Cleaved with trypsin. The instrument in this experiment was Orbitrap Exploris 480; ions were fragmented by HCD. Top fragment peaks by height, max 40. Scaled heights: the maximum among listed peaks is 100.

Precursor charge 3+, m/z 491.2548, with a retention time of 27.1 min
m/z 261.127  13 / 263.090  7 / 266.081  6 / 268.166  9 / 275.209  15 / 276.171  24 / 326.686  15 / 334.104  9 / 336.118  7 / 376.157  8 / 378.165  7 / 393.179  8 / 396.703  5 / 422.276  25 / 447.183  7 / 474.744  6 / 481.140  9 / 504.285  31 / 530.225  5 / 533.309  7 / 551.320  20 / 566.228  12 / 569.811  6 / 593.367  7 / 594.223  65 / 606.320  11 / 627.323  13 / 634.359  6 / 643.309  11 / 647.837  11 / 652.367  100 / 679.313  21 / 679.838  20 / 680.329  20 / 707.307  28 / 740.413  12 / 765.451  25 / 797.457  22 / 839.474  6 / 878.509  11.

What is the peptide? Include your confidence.
IM(+15.99)DW(+31.99)LITEFKK [90%]

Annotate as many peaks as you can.
ion	m/z
b2	261.127
y2	275.209
internal-FK	276.171
y5++	326.686
internal-DW(+31.99)	334.104
b3	376.157
internal-TEF	378.165
y3	422.276
internal-M(+15.99)DW(+31.99)	481.140
b4-CH4SO	530.225
y4-H2O	533.309
y4	551.320
a4	566.228
b4	594.223
y9++	606.320
y5-H2O	634.359
b5-CH4SO	643.309
y10-CH4SO++	647.837
y5	652.367
a5	679.313
y10++	679.838
b5	707.307
y6	765.451

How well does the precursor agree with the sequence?
The error is -0.2 ppm relative to the theoretical m/z of 491.2549.

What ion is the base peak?
Peak at m/z 652.367, assigned y5: the last 5 residues (TEFKK), charge 1+.

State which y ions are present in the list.
y2, y3, y4, y5, y6, y9 and y10.